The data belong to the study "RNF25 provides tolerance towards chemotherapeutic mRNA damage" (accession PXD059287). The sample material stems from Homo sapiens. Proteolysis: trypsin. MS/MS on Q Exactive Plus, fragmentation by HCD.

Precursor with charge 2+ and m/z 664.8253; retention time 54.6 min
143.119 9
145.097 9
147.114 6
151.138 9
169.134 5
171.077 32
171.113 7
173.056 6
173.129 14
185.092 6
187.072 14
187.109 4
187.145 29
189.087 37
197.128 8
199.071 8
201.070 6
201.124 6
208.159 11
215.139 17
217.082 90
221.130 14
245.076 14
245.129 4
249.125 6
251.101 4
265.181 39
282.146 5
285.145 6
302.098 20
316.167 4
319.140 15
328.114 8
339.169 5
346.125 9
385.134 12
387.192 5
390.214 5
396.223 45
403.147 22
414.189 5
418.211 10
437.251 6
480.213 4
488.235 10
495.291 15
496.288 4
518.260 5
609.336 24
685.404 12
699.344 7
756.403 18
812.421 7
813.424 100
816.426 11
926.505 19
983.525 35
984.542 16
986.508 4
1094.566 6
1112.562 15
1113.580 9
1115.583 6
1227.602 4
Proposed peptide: TDEGLGFNVMGGK[Label:2H(4)]
Est. probability: 0.99
Other candidates: none close
Modified residues: a SILAC label on K13
Chemical formula: C56H85[2H]4N15O20S
Calculated mass: 1327.6380 Da
Explained intensity: 65%
Bond coverage: 12 of 12
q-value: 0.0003
Protein match: Protein lin-7 homolog A (LIN7A, O14910)
Protein positions: 114-126
Organism: Homo sapiens
Neutral mass: 1327.636 Da
Order not fixed by the main ion series: none
Assignments:
143.119 9 int GL-CO
145.097 9 none
147.114 6 none
151.138 9 y1
169.134 5 none
171.077 32 none
171.113 7 int GL
173.056 6 none
173.129 14 none
185.092 6 none
187.072 14 int EG
187.109 4 none
187.145 29 none
189.087 37 a2
197.128 8 none
199.071 8 b2-H2O
201.070 6 none
201.124 6 none
208.159 11 y2
215.139 17 none
217.082 90 b2
221.130 14 none
245.076 14 int DE
245.129 4 none
249.125 6 none
251.101 4 none
265.181 39 y3
282.146 5 none
285.145 6 none
302.098 20 int DEG
316.167 4 none
319.140 15 int GFN
328.114 8 b3-H2O
339.169 5 none
346.125 9 b3
385.134 12 b4-H2O
387.192 5 none
390.214 5 none
396.223 45 y4
403.147 22 b4
414.189 5 none
418.211 10 int GFNV
437.251 6 none
480.213 4 none
488.235 10 none
495.291 15 y5
496.288 4 none
518.260 5 none
609.336 24 y6
685.404 12 none
699.344 7 none
756.403 18 y7
812.421 7 none
813.424 100 y8
816.426 11 none
926.505 19 y9
983.525 35 y10
984.542 16 none
986.508 4 none
1094.566 6 y11-H2O
1112.562 15 none
1113.580 9 none
1115.583 6 none
1227.602 4 y12